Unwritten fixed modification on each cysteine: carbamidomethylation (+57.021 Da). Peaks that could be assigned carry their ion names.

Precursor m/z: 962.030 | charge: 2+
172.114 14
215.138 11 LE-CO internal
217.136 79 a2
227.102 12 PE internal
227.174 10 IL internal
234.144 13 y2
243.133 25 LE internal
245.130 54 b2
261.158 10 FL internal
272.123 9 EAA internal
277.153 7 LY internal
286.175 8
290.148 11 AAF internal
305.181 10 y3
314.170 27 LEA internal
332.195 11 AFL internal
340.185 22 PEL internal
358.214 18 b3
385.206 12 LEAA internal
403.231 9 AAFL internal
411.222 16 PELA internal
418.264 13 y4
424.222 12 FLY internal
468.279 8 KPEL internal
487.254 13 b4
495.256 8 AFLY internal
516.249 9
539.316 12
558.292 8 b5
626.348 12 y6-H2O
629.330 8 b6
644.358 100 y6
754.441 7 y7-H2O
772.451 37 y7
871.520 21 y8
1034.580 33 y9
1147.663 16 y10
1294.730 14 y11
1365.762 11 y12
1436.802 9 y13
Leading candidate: MILEAAFLYVKPELASK (99%)
Mods: none | Elemental formula: C91H147N19O24S | Backbone bonds with an ion: 13 of 16 | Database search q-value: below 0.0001 | From protein: Antibiotic biosynthesis monooxygenase (Fjoh_3494, A5FE70) | Position in protein: 1-17 | Protein's organism: Flavobacterium johnsoniae | Measured neutral mass: 1922.045 Da

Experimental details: Sample source (organism): Flavobacterium johnsoniae UW101. The sample: strain: UW101; material: soluble fraction; extract: SDS-PAGE gel bands, trypsin digest. The protease here was trypsin. Which instrument? Orbitrap Fusion Lumos.